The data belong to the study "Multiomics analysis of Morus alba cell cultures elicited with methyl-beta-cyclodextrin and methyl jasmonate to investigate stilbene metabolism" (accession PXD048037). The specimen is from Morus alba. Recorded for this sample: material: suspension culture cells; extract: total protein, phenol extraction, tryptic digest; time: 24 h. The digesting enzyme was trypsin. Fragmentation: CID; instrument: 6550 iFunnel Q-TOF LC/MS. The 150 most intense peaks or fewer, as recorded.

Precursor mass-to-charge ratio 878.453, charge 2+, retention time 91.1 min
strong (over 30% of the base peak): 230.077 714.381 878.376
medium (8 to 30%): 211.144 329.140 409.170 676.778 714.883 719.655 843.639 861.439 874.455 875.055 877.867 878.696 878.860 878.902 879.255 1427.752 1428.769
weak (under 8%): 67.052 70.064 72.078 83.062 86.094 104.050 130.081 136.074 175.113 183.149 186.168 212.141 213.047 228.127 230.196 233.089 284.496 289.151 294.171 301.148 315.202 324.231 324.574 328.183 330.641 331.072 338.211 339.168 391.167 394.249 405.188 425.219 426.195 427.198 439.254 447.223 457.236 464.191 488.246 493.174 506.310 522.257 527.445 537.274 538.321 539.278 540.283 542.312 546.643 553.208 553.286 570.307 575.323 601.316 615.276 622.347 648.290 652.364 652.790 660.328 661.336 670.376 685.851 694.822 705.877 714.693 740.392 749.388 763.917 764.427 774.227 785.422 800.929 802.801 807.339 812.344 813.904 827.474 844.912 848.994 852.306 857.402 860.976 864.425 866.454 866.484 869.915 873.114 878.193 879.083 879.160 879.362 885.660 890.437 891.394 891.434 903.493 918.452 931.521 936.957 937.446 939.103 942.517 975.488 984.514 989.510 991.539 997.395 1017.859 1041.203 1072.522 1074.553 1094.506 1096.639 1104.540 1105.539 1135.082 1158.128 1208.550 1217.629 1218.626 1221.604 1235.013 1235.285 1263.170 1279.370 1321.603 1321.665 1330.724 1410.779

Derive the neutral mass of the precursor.
1754.891 Da, which is the difference m/z − 1.00728 multiplied by 2.

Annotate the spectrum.
Imm-P 70.064
Imm-V 72.078
Imm-L/I 86.094
Imm-Y 136.074
PL-28 internal 183.149
PL internal 211.144
b2-17 213.047
b2 230.077
a3 301.148
IDV internal 328.183
b3 329.140
b4-17 409.170
b4 426.195
b4 iso1 427.198
PLID internal 439.254
y3 457.236
b5-17 522.257
PLIDV internal 538.321
b5 539.278
b5 iso1 540.283
b6 652.364
y5 661.336
y12-17^2+ 705.877
y12^2+ 714.381
y12^2+ iso1 714.883
b7-18 749.388
y13^2+ 763.917
b8 866.454
y7 890.437
y7 iso1 891.434
y8 989.510
y9 1104.540
y9 iso1 1105.539
y10 1217.629
y10 iso1 1218.626
y11 1330.724
y12 1427.752

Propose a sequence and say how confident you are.
  DNVPLIDVTQFGYFK (confident, 99%)

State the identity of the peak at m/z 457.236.
For m/z 457.236, the assignment is y3: the last 3 residues (YFK), charge 1+.

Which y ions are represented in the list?
y3, y5, y7, y8, y9, y10, y11, y12 and y13.

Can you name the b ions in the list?
b2, b3, b4, b5, b6 and b8.

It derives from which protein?
Large ribosomal subunit protein uL15/eL18 domain-containing protein (L484_000089, W9RTX6, Morus notabilis), residues 93 to 107.